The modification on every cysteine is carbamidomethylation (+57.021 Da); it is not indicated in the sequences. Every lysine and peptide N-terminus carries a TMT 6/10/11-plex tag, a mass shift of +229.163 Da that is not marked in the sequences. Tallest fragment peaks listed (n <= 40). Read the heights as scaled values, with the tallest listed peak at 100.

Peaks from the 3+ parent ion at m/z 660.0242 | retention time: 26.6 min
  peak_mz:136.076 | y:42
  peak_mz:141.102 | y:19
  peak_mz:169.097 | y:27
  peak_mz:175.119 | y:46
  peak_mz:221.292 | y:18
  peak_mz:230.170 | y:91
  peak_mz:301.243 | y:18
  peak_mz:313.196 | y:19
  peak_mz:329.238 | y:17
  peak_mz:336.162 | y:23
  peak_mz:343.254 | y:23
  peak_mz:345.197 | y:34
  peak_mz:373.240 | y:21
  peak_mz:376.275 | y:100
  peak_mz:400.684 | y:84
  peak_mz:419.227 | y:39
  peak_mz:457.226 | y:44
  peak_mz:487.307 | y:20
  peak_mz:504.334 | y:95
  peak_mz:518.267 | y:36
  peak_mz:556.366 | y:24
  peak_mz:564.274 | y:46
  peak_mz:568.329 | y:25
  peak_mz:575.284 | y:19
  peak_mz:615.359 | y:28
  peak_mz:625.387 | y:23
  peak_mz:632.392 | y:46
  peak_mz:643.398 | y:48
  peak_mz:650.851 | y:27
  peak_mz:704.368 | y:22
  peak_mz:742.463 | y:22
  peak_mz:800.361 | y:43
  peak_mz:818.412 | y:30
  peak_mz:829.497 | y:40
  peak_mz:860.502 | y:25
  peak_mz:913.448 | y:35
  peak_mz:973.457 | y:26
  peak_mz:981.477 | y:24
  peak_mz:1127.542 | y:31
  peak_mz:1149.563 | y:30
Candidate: VVQSVSPAYNSVGQGTR
Posterior probability: 99%
Mods: only the fixed ones
Formula: C82[13C]4H141N24[15N]O28
Error: +1.3 ppm
Share of listed intensity explained: 37%
Bonds covered: 10 of 16
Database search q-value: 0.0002
Protein match: Site-specific DNA-methyltransferase (E8L03_10895, A0ABX6NIG6)
Matched peaks: 136.08 (imm Y), 175.12 (y1), 230.17 (intact tag), 301.24 (a1), 329.24 (b1), 518.27 (y5), 556.37 (b3), 575.28 (y11(2+)), 625.39 (b4-H2O), 643.40 (b4), 704.37 (y7), 742.46 (b5), 818.41 (y8), 829.50 (b6), 981.48 (y9), 1149.56 (y11)

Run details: The sample originates from Oceanidesulfovibrio marinus. Sample details: run type: fraction series; strain: CS1; material: cells. Cleaved with trypsin. For these measurements the instrument was Q Exactive Plus and fragmentation was done by HCD.